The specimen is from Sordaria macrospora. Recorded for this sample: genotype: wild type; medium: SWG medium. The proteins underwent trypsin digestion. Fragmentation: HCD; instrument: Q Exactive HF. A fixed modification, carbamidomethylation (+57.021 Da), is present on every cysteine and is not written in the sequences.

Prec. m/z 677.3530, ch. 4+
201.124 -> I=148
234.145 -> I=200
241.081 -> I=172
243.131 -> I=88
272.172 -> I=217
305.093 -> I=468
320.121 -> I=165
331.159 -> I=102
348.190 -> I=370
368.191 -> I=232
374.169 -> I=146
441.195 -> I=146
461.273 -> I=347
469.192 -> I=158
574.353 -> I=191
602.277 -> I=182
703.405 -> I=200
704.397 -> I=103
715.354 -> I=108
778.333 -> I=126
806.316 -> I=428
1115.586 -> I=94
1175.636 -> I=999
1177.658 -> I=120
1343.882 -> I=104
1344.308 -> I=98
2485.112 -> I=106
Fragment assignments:
y2 +SK: 234.145
y3 +N: 348.190
y4 +I: 461.273
y5 +I: 574.353
y6 +E: 703.405
y10: 1175.636
b7: 806.316
y3-NH3: 331.159
b2-H2O: 241.081
b4-H2O: 469.192
int. SL: 201.124
int. PEF: 374.169
Suggested sequence: EEDIDGFLVGGASLKPEFVEIINSK (confidence 0.90)
Theoretical neutral mass: 2705.3800 Da
Mass error: +1.1 ppm
Matched intensity: 59%
Cleavages seen: 7 of 24
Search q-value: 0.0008
Source protein: Triosephosphate isomerase (SMACR_02004, A0A8S8ZJU5)
Residues: 225-249